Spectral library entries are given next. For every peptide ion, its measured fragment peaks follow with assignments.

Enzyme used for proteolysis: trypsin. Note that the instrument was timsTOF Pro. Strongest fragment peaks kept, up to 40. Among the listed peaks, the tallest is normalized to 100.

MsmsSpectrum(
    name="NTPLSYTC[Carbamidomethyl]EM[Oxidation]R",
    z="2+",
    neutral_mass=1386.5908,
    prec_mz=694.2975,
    peaks=[(298.1740, 3, "PLS internal"), (322.1517, 4, "y2+"), (426.2295, 2, "b4+"), (451.1922, 3, "y3+"), (473.6845, 3), (554.7537, 12), (567.2443, 5), (574.3005, 3), (577.7444, 6, "y9-H2O++"), (611.2233, 10, "y4+"), (631.2816, 3), (637.2791, 2, "y10++"), (637.7822, 2, "y10++ M+1"), (641.7647, 3), (648.2738, 9, "y5-CH4SO+"), (659.2863, 3), (682.2789, 7), (685.2944, 7, "p-H2O++"), (712.2711, 20, "y5+"), (792.3182, 4), (810.3373, 16), (875.3333, 15, "y6+"), (877.3437, 6), (898.3656, 28, "y7-CH4SO+"), (899.3972, 3), (939.3701, 5), (940.3852, 5), (962.3642, 31, "y7+"), (964.3685, 4), (1011.4543, 12, "y8-CH4SO+"), (1075.4480, 10, "y8+"), (1103.4553, 4), (1108.5026, 13, "y9-CH4SO+"), (1154.4878, 12, "y9-H2O+"), (1159.4592, 10), (1172.5024, 100, "y9+"), (1254.5330, 4), (1352.5627, 3), (1370.5657, 13), (1387.6388, 15)]
)
Est. probability: 99%

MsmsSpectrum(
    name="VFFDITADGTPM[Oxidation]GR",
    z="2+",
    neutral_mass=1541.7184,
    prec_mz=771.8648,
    peaks=[(325.1850, 9), (395.2137, 12), (476.2305, 14, "y4+"), (509.2351, 32, "b4+"), (513.2672, 13), (540.2037, 12), (567.2858, 9), (570.2965, 12, "y6-CH4SO+"), (572.3451, 21), (573.2149, 9), (577.2742, 10, "y5+"), (594.3292, 20, "a5+"), (622.2621, 17), (622.3254, 10, "b5+"), (623.2552, 17), (634.2966, 26, "y6+"), (678.3391, 16), (685.3297, 14), (687.3776, 22), (723.3596, 18, "b6+"), (749.3182, 41, "y7+"), (762.8597, 42, "p-H2O++"), (763.3658, 43, "p-NH3++"), (820.3534, 58, "y8+"), (857.4121, 22, "y9-CH4SO+"), (903.4671, 51), (905.4429, 25), (909.4368, 17, "b8+"), (921.4066, 84, "y9+"), (958.5334, 23), (962.4633, 26), (1011.5477, 100), (1034.4990, 11, "y10+"), (1035.4846, 16), (1149.5033, 18, "y11+"), (1268.5999, 19), (1482.7490, 25), (1511.7134, 16), (1541.7708, 41), (1542.7423, 54)]
)
Est. probability: 99%

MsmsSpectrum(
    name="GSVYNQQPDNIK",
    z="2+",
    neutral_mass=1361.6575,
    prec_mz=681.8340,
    peaks=[(226.1142, 7, "b3-H2O+"), (307.1129, 3), (327.1267, 4, "PDN internal"), (406.1814, 6), (412.2197, 4), (423.1972, 3), (438.1602, 4), (440.2102, 6, "PDNI internal"), (461.2151, 7), (476.2107, 5), (489.2646, 4, "y4+"), (503.2259, 6, "b5-H2O+"), (568.2695, 4), (568.3030, 9, "y5-H2O+"), (586.3156, 100, "y5+"), (632.2720, 5), (649.2917, 5, "b6+"), (655.8692, 3), (665.3124, 6), (677.3698, 3), (678.3101, 5), (678.3372, 5), (683.7079, 3), (696.3499, 28), (714.3761, 20, "y6+"), (759.3194, 3), (808.3876, 4), (824.4213, 5, "y7-H2O+"), (825.4053, 18, "y7-NH3+"), (837.9631, 8), (842.4337, 21, "y7+"), (887.4957, 5), (922.4260, 3), (939.4491, 15, "y8-NH3+"), (956.4669, 5), (956.4736, 45, "y8+"), (972.4177, 4), (1102.5378, 4), (1119.5363, 35, "y9+"), (1911.0411, 9)]
)
Est. probability: 99%